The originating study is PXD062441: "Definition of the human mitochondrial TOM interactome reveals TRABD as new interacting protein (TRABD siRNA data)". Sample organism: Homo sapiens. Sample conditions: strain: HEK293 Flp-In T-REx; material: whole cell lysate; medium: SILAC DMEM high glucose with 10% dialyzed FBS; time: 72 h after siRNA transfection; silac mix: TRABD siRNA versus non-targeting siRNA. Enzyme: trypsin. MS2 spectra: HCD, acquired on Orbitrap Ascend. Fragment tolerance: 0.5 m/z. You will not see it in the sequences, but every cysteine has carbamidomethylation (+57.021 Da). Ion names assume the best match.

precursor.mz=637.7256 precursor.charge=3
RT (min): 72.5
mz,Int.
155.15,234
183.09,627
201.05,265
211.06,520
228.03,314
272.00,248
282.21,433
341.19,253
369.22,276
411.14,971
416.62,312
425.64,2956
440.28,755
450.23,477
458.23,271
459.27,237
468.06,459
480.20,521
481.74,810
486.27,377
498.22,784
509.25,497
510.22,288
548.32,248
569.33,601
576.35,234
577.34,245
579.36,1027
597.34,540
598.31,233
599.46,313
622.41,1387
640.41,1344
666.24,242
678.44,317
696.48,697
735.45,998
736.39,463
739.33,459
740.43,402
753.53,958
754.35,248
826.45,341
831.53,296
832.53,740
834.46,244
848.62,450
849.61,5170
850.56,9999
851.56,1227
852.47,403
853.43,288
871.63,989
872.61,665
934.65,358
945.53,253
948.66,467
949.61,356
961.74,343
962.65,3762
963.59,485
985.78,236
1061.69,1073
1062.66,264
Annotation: y1 = 155.15; y4 = 440.28; y5 = 569.33; y6 = 640.41; y7 = 753.53; y8 = 850.56; b5 = 509.25; b6 = 622.41; b7 = 735.45; b8 = 849.61; b9 = 962.65; b9^2 = 481.74; b10 = 1061.69; b8-H2O = 831.53; b8^2 or y8^2 = 425.64; b7 M+1 = 736.39; y7 M+1 = 754.35; y8 M+1 = 851.56; b9 M+1 = 963.59
Call: K[Label:13C(6)15N(2)]PFGAILNLVPLAESVVK[Label:13C(6)15N(2)]
Match confidence: 99%
Mods: a heavy SILAC label on K1 and a heavy SILAC label on K18
Elemental formula: C78[13C]12H151N17[15N]4O23
Calculated mass: 1910.1576 Da
Mass error: -1.4 ppm
Bond coverage: 11 of 17
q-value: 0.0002
Organism: Homo sapiens
Observed mass: 1910.155 Da